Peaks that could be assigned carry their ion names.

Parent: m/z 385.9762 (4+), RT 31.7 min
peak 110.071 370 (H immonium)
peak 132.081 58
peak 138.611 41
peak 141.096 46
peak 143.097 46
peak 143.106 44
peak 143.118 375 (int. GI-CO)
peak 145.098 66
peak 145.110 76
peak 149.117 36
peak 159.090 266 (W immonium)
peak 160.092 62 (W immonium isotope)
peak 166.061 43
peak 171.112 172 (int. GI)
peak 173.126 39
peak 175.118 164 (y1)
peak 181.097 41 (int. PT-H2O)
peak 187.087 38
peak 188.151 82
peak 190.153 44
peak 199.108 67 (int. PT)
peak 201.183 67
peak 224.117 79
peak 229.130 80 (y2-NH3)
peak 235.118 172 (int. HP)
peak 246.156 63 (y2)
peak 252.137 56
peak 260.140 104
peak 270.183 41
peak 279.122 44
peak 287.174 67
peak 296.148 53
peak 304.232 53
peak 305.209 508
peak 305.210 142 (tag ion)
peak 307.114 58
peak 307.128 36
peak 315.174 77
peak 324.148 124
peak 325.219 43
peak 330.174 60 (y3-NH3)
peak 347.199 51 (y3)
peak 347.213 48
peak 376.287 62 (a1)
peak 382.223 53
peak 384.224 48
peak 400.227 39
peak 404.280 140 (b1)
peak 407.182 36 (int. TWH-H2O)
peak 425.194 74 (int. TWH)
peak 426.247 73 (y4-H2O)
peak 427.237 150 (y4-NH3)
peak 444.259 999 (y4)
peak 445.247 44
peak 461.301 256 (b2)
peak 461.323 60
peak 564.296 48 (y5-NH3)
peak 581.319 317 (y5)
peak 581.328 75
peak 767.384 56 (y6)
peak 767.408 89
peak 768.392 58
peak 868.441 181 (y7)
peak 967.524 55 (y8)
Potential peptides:
1. [iTRAQ8plex]-VGIVTWHPTAR 0.99
Modifications: an iTRAQ 8-plex tag on the N-terminus
Elemental formula: C64[13C]7H113N20[15N]O17
Error: -4.6 ppm
Bonds covered: 10 of 10
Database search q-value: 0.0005
Source protein: Coronin (CORO1B, A0ABI8A6A9)
Location: 283-293

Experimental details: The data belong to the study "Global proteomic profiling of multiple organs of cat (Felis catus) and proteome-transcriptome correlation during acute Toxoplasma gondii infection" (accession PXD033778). Sample origin: Felis catus. Conditions of this sample: time: 7 days post-infection. For digestion, trypsin was used. For these measurements the instrument was TripleTOF 5600.